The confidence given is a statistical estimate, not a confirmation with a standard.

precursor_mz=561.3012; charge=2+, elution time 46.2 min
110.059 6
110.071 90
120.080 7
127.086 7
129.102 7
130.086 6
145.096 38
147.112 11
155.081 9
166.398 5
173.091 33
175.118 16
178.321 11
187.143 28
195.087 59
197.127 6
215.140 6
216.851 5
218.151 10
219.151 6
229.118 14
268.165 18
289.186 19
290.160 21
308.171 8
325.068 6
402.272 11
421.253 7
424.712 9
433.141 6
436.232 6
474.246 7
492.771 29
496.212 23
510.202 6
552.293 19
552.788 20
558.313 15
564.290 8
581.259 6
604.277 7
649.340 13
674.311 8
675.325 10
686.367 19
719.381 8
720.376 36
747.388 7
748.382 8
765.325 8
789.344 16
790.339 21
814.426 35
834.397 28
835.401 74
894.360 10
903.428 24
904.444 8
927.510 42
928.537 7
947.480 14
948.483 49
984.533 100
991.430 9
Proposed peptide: HGLQQHFVR
Match confidence: 0.99
Elemental formula: C50H76N18O12; Share of listed intensity explained: 45%; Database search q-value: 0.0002; Precursor neutral mass: 1120.588 Da
Ion assignments: immonium H 110.071, immonium F 120.080, y1 175.118, b2 195.087, b3-H2O 290.160, b3 308.171, y3 421.253, b7²⁺ 424.712, b4 436.232, b8²⁺ 474.246, y8²⁺ 492.771, precursor-H2O²⁺ 552.293, precursor-NH3²⁺ 552.788, y4 558.313, b5 564.290, y5 686.367, y6 814.426, y7 927.510, b8 947.480, y8 984.533

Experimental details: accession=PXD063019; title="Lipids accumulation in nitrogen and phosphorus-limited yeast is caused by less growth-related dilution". The study covers Yarrowia lipolytica and Rhodotorula toruloides. Conditions of this sample: strain: IFO0880; material: cells; method: label-free data-dependent acquisition, Orbitrap Fusion Lumos. Digestion was done with trypsin. The method of fragmentation was HCD.